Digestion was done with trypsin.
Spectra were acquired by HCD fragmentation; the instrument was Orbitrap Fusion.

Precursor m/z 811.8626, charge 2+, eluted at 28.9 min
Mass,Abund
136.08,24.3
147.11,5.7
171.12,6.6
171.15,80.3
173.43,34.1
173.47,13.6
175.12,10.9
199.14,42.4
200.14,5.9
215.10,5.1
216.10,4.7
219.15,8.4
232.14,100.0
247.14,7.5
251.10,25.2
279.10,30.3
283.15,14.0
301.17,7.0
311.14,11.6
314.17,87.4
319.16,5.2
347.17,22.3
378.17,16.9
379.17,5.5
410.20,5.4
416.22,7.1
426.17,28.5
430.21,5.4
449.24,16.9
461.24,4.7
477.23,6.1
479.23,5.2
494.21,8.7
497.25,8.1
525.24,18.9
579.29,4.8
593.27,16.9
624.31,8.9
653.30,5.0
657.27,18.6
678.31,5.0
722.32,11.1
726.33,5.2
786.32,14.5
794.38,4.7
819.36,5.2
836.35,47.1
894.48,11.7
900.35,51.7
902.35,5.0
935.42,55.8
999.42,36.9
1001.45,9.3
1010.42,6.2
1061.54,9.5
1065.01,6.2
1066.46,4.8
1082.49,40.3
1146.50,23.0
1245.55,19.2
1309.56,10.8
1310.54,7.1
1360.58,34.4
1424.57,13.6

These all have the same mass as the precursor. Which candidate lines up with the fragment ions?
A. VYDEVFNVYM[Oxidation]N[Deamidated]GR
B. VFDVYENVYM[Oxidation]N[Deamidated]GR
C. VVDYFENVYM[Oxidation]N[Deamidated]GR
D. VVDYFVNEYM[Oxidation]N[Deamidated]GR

D fits best.

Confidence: 99%
Labelled peaks: Y immonium = 136.08, a2 = 171.15, y1 = 175.12, b2 = 199.14, internal-VD = 215.10, internal-FV-CO = 219.15, y2 = 232.14, internal-FV = 247.14, internal-DY-CO = 251.10, internal-DY = 279.10, internal-YF-CO = 283.15, internal-YF = 311.14, b3 = 314.17, y3 = 347.17, internal-VDY = 378.17, internal-DYF = 426.17, y4-CH4SO = 430.21, a4 = 449.24, b4 = 477.23, y4 = 494.21, internal-VDYF = 525.24, y5-CH4SO = 593.27, b5 = 624.31, y5 = 657.27, y6 = 786.32, y7-CH4SO = 836.35, y7 = 900.35, y8-CH4SO = 935.42, y8 = 999.42, y9-CH4SO = 1082.49, y9 = 1146.50, y10-CH4SO = 1245.55, y10 = 1309.56, y11-CH4SO = 1360.58, y11 = 1424.57